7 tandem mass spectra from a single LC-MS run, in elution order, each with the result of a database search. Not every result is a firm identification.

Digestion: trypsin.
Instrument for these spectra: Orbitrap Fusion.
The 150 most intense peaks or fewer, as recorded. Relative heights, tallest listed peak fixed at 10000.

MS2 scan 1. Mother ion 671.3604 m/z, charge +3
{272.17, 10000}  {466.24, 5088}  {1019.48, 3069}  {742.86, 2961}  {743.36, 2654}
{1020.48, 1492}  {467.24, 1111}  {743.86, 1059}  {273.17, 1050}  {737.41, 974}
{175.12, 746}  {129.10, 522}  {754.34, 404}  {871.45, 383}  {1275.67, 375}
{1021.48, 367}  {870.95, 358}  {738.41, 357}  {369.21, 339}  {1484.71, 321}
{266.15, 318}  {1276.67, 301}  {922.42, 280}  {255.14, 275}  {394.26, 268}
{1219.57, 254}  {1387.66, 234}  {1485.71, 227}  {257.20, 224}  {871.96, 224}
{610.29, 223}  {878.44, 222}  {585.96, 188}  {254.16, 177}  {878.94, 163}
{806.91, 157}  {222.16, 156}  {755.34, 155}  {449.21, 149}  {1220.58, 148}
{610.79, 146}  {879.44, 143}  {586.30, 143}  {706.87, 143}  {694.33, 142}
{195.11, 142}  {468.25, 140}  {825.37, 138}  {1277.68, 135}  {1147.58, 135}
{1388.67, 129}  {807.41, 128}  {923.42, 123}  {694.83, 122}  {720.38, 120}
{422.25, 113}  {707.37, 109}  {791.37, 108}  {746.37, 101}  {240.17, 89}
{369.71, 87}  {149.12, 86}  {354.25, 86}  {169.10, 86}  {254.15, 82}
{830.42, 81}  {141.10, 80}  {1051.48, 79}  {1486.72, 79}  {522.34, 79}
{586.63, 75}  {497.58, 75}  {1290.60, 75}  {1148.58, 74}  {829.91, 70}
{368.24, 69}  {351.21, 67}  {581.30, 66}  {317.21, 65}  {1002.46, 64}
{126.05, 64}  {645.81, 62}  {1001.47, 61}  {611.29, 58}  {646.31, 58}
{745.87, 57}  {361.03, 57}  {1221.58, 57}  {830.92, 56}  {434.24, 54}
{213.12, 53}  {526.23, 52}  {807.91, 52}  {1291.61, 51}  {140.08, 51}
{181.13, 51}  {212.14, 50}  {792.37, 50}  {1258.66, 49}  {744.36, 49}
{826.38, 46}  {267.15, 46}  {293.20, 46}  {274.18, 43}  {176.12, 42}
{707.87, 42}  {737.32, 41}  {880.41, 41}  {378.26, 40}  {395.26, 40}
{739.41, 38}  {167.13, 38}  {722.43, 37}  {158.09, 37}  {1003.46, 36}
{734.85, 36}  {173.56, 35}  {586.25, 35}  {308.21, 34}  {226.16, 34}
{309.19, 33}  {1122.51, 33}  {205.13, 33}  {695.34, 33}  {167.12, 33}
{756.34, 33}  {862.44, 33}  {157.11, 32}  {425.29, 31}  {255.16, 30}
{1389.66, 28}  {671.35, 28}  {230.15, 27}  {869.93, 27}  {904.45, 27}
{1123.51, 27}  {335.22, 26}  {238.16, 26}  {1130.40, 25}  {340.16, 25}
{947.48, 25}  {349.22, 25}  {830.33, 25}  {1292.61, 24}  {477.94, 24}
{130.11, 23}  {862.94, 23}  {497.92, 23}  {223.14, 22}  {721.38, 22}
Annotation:
129.10: b(2)^2
141.10: internal-PA-28
157.11: y(1)-18
158.09: y(1)-17
167.12: internal-PP-28
169.10: internal-PA
175.12: y(1)
176.12: y(1) 13C
195.11: internal-PP
226.16: b(4)^2
240.17: b(2)-17
254.16: y(2)-18
255.14: y(2)-17
257.20: b(2)
266.15: internal-PPA
267.15: internal-PPA 13C
272.17: y(2)
273.17: y(2) 13C
274.18: y(2) 13C2
340.16: internal-PAGN
351.21: internal-PPR
354.25: b(3)
369.21: y(6)^2
369.71: y(6)^2 13C
434.24: internal-PPAPA
466.24: internal-DPPR
467.24: internal-DPPR 13C
468.25: internal-DPPR 13C2
522.34: b(5)
526.23: internal-PAGNGE
585.96: y(17)^3
586.30: y(17)^3 13C
586.63: y(17)^3 13C2
720.38: y(6)-17
721.38: y(6)-17 13C
737.41: y(6)
738.41: y(6) 13C
739.41: y(6) 13C2
745.87: y(14)^2
746.37: y(14)^2 13C
829.91: y(16)^2
830.42: y(16)^2 13C
830.92: y(16)^2 13C2
862.44: b(17)-17^2
862.94: b(17)-17^2 13C
869.93: y(17)-17^2
870.95: b(17)^2
871.45: b(17)^2 13C
871.96: b(17)^2 13C2
878.44: y(17)^2
878.94: y(17)^2 13C
879.44: y(17)^2 13C2
1275.67: b(13)
1276.67: b(13) 13C
1277.68: b(13) 13C2
Call: KKPPAPAGNGELDPPRDPR
ID confidence: 60%

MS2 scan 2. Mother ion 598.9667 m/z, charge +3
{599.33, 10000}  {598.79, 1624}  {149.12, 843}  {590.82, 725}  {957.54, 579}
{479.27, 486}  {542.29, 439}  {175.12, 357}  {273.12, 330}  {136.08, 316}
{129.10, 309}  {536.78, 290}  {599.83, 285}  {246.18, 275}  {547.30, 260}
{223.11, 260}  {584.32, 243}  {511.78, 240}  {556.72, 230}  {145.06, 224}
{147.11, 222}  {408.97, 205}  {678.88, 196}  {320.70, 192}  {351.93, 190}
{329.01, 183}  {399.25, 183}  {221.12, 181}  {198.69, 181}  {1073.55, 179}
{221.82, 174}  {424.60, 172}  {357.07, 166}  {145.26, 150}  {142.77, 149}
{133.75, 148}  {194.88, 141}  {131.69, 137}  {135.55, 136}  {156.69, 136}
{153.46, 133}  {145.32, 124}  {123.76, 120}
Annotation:
129.10: y(1)-18
136.08: immonium Y
145.06: b(2)
147.11: y(1)
246.18: y(2)
273.12: b(3)
479.27: y(9)^2
536.78: y(10)^2
957.54: y(9)
Call: SGQVSYTDPATGKQEVK
ID confidence: 90%
Chemical formula: C76H123N21O29
Matched intensity: 14%
Stretches of unproven order: S1-G2, V4-T7, P9-E15

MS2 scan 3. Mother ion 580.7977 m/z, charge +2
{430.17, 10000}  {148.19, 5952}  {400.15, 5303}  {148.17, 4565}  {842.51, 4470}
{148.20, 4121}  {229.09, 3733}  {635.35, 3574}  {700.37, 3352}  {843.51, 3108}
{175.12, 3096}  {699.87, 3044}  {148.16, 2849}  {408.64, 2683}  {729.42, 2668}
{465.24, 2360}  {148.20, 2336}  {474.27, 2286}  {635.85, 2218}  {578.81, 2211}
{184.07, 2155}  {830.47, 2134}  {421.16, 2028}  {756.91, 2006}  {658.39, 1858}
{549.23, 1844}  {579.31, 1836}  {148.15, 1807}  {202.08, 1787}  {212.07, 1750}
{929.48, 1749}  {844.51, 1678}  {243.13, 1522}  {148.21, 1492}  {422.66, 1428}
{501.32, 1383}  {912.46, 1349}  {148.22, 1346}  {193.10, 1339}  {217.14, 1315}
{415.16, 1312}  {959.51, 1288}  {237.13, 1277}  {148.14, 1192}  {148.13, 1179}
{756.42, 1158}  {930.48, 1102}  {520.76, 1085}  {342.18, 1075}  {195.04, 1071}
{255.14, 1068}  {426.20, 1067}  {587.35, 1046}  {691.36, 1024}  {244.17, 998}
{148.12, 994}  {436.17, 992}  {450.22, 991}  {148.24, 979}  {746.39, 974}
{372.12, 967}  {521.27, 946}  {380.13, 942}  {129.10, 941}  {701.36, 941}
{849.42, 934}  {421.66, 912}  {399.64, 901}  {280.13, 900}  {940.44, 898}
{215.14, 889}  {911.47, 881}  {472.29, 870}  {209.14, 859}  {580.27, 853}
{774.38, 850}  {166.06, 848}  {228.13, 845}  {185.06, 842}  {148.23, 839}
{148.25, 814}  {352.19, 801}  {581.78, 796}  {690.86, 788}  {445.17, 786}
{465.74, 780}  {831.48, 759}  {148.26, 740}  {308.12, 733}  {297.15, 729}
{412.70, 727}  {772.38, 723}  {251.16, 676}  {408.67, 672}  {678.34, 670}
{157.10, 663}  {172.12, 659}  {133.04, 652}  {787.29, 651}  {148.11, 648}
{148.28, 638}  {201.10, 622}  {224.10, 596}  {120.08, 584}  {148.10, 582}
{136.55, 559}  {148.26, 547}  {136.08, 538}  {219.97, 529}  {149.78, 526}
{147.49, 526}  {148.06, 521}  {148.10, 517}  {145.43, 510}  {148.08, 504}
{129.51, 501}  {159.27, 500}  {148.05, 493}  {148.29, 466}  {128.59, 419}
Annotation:
175.12: y(1)
184.07: b(2)-18
185.06: b(2)-17
202.08: b(2)
474.27: y(4)
587.35: y(5)
658.39: y(6)
729.42: y(7)
830.47: y(8)
831.48: y(8) 13C
959.51: y(9)
Call: SNETAALGIER
ID confidence: 90%
Chemical formula: C47H81N15O19
Matched intensity: 12%
Stretches of unproven order: S1-N2, G8-E10

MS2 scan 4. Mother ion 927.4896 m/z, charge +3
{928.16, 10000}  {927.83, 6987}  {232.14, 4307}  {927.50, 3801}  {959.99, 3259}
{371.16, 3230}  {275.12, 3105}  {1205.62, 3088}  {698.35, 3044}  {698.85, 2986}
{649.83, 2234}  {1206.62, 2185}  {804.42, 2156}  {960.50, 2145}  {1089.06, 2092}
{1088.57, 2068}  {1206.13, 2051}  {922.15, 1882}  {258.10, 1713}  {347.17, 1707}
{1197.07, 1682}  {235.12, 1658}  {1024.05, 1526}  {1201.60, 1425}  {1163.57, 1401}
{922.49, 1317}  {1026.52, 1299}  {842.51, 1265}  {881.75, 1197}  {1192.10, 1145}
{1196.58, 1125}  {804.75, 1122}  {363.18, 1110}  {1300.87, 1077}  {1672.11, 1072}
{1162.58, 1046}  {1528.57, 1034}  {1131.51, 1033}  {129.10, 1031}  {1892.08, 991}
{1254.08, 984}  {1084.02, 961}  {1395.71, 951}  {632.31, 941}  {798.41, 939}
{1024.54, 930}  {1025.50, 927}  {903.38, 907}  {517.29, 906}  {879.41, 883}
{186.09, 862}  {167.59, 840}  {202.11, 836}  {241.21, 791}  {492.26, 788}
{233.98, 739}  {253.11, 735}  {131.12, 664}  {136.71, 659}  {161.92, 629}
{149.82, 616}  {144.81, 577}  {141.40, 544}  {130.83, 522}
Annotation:
232.14: y(2)
492.26: internal-PHEK
517.29: y(4)
632.31: y(5)
959.99: y(16)^2
960.50: y(16)^2 13C
1024.05: y(17)^2
1024.54: y(17)^2 13C
1088.57: y(18)^2
1089.06: y(18)^2 13C
1205.62: y(20)^2
1206.13: y(20)^2 13C
1206.62: y(20)^2 13C2
Call: KLEPHEKPLLVQLNWHADDREGR
ID confidence: 90%
Chemical formula: C123H194N38O36
Matched intensity: 24%
Stretches of unproven order: K1-E3, P4-H5, P8-D18, R20-E21, G22-R23

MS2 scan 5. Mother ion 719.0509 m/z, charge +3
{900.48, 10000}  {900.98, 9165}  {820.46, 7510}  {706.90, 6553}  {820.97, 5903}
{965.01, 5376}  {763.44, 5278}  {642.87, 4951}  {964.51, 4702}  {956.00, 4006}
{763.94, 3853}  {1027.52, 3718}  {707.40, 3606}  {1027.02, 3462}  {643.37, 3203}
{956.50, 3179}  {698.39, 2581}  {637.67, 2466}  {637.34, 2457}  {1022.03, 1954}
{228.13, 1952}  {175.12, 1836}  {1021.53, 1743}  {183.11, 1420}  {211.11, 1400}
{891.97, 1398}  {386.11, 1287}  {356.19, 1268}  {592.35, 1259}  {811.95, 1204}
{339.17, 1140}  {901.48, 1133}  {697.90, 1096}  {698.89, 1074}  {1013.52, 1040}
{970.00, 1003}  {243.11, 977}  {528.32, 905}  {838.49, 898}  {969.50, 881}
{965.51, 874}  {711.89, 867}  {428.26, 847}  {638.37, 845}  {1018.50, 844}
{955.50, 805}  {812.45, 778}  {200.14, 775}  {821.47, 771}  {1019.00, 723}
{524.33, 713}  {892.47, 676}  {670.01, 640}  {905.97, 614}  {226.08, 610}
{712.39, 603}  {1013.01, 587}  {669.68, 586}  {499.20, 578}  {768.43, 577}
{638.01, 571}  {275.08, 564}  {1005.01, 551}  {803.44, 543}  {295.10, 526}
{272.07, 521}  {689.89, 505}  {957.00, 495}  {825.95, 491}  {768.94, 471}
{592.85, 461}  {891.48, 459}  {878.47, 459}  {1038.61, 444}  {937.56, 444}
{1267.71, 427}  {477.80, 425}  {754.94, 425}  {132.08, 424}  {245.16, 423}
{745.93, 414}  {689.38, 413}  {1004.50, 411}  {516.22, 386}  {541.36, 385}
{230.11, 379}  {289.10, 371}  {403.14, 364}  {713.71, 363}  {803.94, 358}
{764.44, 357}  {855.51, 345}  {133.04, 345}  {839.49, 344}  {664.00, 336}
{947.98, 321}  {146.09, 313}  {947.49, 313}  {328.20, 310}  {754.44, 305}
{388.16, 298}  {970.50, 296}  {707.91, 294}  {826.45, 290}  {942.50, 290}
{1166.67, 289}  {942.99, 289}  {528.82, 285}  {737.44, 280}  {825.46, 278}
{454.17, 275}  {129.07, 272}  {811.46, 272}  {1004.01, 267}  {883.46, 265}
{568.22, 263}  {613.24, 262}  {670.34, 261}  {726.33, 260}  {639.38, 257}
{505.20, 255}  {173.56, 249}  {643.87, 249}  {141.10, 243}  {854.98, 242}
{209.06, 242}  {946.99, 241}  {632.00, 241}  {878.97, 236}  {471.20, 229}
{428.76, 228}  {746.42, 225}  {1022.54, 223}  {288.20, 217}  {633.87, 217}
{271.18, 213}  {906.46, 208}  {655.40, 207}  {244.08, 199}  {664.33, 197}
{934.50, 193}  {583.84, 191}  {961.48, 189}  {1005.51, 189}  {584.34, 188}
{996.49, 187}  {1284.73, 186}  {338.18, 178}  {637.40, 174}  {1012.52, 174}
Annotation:
133.04: immonium C(cam)
175.12: y(1)
200.14: a(2)
211.11: b(2)-17
228.13: b(2)
230.11: internal-QT
243.11: internal-NQ
271.18: y(4)^2
275.08: internal-C[Carbamidomethyl]N
289.10: internal-QC[Carbamidomethyl]
328.20: y(5)^2
338.18: b(3)-18
339.17: b(3)-17
356.19: b(3)
388.16: internal-C[Carbamidomethyl]NL
403.14: internal-NQC[Carbamidomethyl]
428.26: y(7)^2
428.76: y(7)^2 13C
477.80: y(8)^2
499.20: b(4)-17
516.22: b(4)
524.33: y(4)-17
528.32: y(9)^2
528.82: y(9)^2 13C
541.36: y(4)
583.84: y(10)-17^2
584.34: y(10)-17^2 13C
592.35: y(10)^2
592.85: y(10)^2 13C
613.24: b(5)-17
633.87: y(11)-18^2
638.37: y(5)-17
639.38: y(5)-17 13C
642.87: y(11)^2
643.37: y(11)^2 13C
643.87: y(11)^2 13C2
655.40: y(5)
697.90: y(12)-18^2
698.39: y(12)-17^2
698.89: y(12)-17^2 13C
706.90: y(12)^2
707.40: y(12)^2 13C
707.91: y(12)^2 13C2
726.33: b(6)-17
737.44: y(6)-17
754.44: y(13)-18^2
754.94: y(13)-18^2 13C
763.44: y(13)^2
763.94: y(13)^2 13C
764.44: y(13)^2 13C2
811.46: y(14)-18^2
811.95: y(14)-17^2
812.45: y(14)-17^2 13C
820.46: y(14)^2
820.97: y(14)^2 13C
821.47: y(14)^2 13C2
838.49: y(7)-17
839.49: y(7)-17 13C
855.51: y(7)
891.48: y(15)-18^2
891.97: y(15)-17^2
892.47: y(15)-17^2 13C
900.48: y(15)^2
900.98: y(15)^2 13C
901.48: y(15)^2 13C2
937.56: y(8)-17
955.50: y(16)-18^2
956.00: y(16)-17^2
956.50: y(16)-17^2 13C
957.00: y(16)-17^2 13C2
964.51: y(16)^2
965.01: y(16)^2 13C
965.51: y(16)^2 13C2
1012.52: y(17)-18^2
1013.01: y(17)-17^2
1013.52: y(17)-17^2 13C
1021.53: y(17)^2
1022.03: y(17)^2 13C
1022.54: y(17)^2 13C2
1038.61: y(9)-17
1166.67: y(10)-17
1267.71: y(11)-17
1284.73: y(11)
Call: LNQC[Carbamidomethyl]NLQTQTVTVNPIRR
ID confidence: 99%
Chemical formula: C89H155N31O29S
Matched intensity: 76%
Source protein: Tyrosine-protein phosphatase non-receptor type 21 (PTPN21, Q16825)
Stretches of unproven order: T12-V13, P15-R17

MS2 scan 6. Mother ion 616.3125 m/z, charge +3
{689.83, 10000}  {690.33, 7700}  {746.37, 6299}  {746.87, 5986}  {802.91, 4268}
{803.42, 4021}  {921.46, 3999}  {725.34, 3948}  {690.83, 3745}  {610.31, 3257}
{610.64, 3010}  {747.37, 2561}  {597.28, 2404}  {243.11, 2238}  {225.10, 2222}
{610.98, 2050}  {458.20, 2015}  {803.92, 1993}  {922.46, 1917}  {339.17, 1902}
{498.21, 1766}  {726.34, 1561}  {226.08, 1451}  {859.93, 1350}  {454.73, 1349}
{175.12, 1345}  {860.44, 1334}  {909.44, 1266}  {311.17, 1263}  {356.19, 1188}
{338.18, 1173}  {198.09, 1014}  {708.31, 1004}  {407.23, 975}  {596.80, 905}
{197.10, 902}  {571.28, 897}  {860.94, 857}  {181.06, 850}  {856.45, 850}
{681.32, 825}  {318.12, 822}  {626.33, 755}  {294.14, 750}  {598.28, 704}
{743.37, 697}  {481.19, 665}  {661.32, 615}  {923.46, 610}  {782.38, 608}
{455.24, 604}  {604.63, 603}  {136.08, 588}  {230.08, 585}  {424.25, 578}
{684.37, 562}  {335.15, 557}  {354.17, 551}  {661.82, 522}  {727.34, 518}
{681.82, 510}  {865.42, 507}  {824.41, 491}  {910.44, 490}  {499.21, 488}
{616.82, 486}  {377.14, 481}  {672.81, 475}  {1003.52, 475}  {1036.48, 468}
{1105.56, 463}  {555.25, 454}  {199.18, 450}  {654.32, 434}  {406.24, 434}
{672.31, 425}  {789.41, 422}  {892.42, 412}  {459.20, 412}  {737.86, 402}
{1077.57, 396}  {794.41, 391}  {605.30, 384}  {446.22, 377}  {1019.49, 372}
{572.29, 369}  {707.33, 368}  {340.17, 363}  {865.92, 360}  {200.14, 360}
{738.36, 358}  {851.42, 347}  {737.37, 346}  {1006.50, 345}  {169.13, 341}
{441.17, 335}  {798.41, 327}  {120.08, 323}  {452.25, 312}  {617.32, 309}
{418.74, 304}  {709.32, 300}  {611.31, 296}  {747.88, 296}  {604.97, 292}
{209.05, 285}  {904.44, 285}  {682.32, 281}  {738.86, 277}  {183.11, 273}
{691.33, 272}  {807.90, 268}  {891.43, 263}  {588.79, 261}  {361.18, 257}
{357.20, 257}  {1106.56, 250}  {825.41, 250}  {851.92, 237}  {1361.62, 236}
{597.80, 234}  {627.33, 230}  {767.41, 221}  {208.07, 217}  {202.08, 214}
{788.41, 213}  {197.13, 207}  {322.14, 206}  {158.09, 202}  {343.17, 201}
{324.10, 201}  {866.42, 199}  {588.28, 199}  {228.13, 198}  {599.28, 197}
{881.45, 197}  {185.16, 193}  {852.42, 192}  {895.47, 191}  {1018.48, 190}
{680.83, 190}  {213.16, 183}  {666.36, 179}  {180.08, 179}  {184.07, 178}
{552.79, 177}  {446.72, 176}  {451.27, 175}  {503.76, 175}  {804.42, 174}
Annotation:
136.08: immonium Y
158.09: y(1)-17
169.13: internal-PV-28
175.12: y(1)
197.13: internal-PV
200.14: internal-NL-28
225.10: b(2)-18
226.08: b(2)-17
228.13: internal-NL
243.11: b(2)
318.12: y(2)-17
324.10: internal-YC[Carbamidomethyl]
335.15: y(2)
338.18: b(3)-18
339.17: b(3)-17
340.17: b(3)-17 13C
343.17: internal-GER
356.19: b(3)
357.20: b(3) 13C
424.25: internal-PVQV
451.27: b(4)-18
452.25: b(4)-17
454.73: b(8)-18^2
455.24: b(8)-18^2 13C
458.20: internal-GERD
459.20: internal-GERD 13C
481.19: y(3)-17
498.21: y(3)
499.21: y(3) 13C
552.79: b(10)-18^2
588.28: y(9)-17^2
588.79: y(9)-17^2 13C
596.80: y(9)^2
597.28: y(4)
598.28: y(4) 13C
599.28: y(4) 13C2
610.31: precursor-18^3
610.64: precursor-18^3 13C
610.98: precursor-18^3 13C2
611.31: precursor-18^3 13C3
661.32: y(10)^2
661.82: y(10)^2 13C
666.36: b(12)-18^2
680.83: y(11)-18^2
681.32: y(11)-17^2
681.82: y(11)-17^2 13C
682.32: y(11)-17^2 13C2
689.83: y(11)^2
690.33: y(11)^2 13C
690.83: y(11)^2 13C2
691.33: y(11)^2 13C3
708.31: y(5)-17
709.32: y(5)-17 13C
725.34: y(5)
726.34: y(5) 13C
727.34: y(5) 13C2
737.37: y(12)-18^2
737.86: y(12)-17^2
738.36: y(12)-17^2 13C
738.86: y(12)-17^2 13C2
746.37: y(12)^2
746.87: y(12)^2 13C
747.37: y(12)^2 13C2
747.88: y(12)^2 13C3
802.91: y(13)^2
803.42: y(13)^2 13C
803.92: y(13)^2 13C2
804.42: y(13)^2 13C3
824.41: y(6)
825.41: y(6) 13C
851.42: y(14)-17^2
851.92: y(14)-17^2 13C
852.42: y(14)-17^2 13C2
859.93: y(14)^2
860.44: y(14)^2 13C
860.94: y(14)^2 13C2
904.44: y(7)-17
909.44: b(8)-17
910.44: b(8)-17 13C
921.46: y(7)
922.46: y(7) 13C
923.46: y(7) 13C2
1006.50: b(9)-17
1018.48: y(8)-18
1036.48: y(8)
1105.56: b(10)-17
1106.56: b(10)-17 13C
1361.62: y(11)-17
Call: QNLIGERDPVQVYC[Carbamidomethyl]R
ID confidence: 99%
Chemical formula: C78H127N25O25S
Matched intensity: 81%
Stretches of unproven order: none

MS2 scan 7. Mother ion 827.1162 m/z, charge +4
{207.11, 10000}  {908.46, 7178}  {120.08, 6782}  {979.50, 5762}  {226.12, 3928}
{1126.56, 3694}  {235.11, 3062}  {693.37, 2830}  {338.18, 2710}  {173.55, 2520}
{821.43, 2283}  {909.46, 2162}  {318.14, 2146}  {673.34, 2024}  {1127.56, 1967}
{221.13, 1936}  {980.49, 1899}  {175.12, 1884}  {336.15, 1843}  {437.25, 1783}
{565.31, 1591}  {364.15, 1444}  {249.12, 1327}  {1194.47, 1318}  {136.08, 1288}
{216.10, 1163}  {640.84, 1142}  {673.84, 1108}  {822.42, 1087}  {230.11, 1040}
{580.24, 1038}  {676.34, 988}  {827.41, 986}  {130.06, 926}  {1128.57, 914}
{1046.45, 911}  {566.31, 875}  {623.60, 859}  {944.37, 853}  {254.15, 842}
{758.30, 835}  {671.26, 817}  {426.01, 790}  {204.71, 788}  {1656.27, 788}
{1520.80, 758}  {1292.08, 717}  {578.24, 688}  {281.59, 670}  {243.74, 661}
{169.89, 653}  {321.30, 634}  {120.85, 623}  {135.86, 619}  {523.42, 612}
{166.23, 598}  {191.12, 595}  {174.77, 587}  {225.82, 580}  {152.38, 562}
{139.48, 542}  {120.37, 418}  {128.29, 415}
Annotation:
120.08: immonium F
136.08: immonium Y
175.12: y(1)
207.11: a(2)
216.10: internal-SQ
221.13: internal-FT-28
226.12: internal-PQ
235.11: b(2)
249.12: internal-FT
318.14: b(3)-18
336.15: b(3)
338.18: y(2)
364.15: internal-TFD
437.25: y(3)
565.31: y(4)
566.31: y(4) 13C
580.24: b(5)-18
676.34: y(11)^2
693.37: y(5)
821.43: y(6)
822.42: y(6) 13C
908.46: y(7)
909.46: y(7) 13C
979.50: y(8)
980.49: y(8) 13C
1126.56: y(9)
1127.56: y(9) 13C
1128.57: y(9) 13C2
Call: SFTFDYSYWSHTSTEDPQFASQQQVYR
ID confidence: 90%
Chemical formula: C150H201N37O49
Matched intensity: 72%
Source protein: Kinesin-like protein KIF1C (KIF1C, O43896)
Stretches of unproven order: S1-F2, F4-D16, P17-Q18